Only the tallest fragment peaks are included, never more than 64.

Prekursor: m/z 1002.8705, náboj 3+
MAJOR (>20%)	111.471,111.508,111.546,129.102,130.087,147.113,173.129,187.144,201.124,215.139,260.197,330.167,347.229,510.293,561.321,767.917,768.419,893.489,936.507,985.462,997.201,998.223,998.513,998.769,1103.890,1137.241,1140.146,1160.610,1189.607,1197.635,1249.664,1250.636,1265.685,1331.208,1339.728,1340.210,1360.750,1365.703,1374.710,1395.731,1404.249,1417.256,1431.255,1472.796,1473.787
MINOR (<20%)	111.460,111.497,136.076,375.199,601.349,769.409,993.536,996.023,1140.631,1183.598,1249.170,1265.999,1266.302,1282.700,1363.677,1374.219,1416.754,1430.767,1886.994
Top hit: SIENGIDIVRIFDALNDIRNVEYSIK 90%
Chemical formula: C133H216N36O43; Precursor mass error: +2.5 ppm; Explained intensity: 37%; Backbone bonds with an ion: 8 of 25; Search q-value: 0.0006; Taxon: Methanococcus maripaludis; Observed mass: 3005.590 Da
Assigned peaks:
- y1-18, 129.102
- y1-17, 130.087
- immonium Y, 136.076
- y1, 147.113
- a2, 173.129
- b2, 201.124
- y2, 260.197
- b3, 330.167
- y3, 347.229
- y4, 510.293
- y9^2+, 561.321
- y13^2+, 767.917
- y13^2+ 13C, 768.419
- prec-17^3+, 997.201
- b22^2+, 1249.170
- b24-17^2+, 1365.703
- b24^2+, 1374.219

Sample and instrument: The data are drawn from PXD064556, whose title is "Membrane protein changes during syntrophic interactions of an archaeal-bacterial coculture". The study covers Nitratidesulfovibrio vulgaris str. Hildenborough and Methanococcus maripaludis S2. Digestion enzyme: trypsin. Setup: Orbitrap Exploris 480, HCD.